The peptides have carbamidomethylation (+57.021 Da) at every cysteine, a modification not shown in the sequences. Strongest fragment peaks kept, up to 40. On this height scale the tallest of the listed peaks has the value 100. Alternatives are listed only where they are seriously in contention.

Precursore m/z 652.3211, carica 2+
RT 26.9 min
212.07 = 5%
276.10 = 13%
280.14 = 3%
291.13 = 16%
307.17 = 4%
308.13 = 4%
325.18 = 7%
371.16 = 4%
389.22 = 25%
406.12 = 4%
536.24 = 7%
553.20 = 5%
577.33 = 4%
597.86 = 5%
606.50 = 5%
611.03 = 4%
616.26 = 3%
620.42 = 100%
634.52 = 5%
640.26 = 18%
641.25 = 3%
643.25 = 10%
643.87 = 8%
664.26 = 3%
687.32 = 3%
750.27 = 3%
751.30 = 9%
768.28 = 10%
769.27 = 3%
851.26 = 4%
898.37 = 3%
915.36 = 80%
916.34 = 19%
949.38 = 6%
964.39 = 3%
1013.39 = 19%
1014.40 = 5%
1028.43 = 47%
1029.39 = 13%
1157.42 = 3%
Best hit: M(+15.99)KIFQSFDSGK
Reliability: 99%
Formula: C58H90N14O18S
Theoretical neutral mass: 1302.6278 Da
Precursor mass error: -0.1 ppm
Backbone bonds with an ion: 8 of 10
Neutral mass: 1302.628 Da
Order not fixed by the main ion series: M1-K2, S9-G10
Identified fragments:
212.07 = 5% = ?
276.10 = 13% = b2
280.14 = 3% = ?
291.13 = 16% = y3
307.17 = 4% = ?
308.13 = 4% = ?
325.18 = 7% = ?
371.16 = 4% = b3-18
389.22 = 25% = b3
406.12 = 4% = y4
536.24 = 7% = b4
553.20 = 5% = y5
577.33 = 4% = ?
597.86 = 5% = ?
606.50 = 5% = ?
611.03 = 4% = ?
616.26 = 3% = ?
620.42 = 100% = ?
634.52 = 5% = ?
640.26 = 18% = y6
641.25 = 3% = y6 13C
643.25 = 10% = precursor-18^2+
643.87 = 8% = ?
664.26 = 3% = b5
687.32 = 3% = ?
750.27 = 3% = y7-18
751.30 = 9% = b6
768.28 = 10% = y7
769.27 = 3% = y7 13C
851.26 = 4% = ?
898.37 = 3% = ?
915.36 = 80% = y8
916.34 = 19% = y8 13C
949.38 = 6% = ?
964.39 = 3% = ?
1013.39 = 19% = b8
1014.40 = 5% = b8 13C
1028.43 = 47% = y9
1029.39 = 13% = y9 13C
1157.42 = 3% = b10

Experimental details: The sample: run type: standard; material: synthetic tryptic peptide pool. Fragmentation was carried out by CID, with Orbitrap Fusion ETD as the instrument. Fragment masses are of low resolution, good to about 0.5 m/z. Material: synthetic peptides.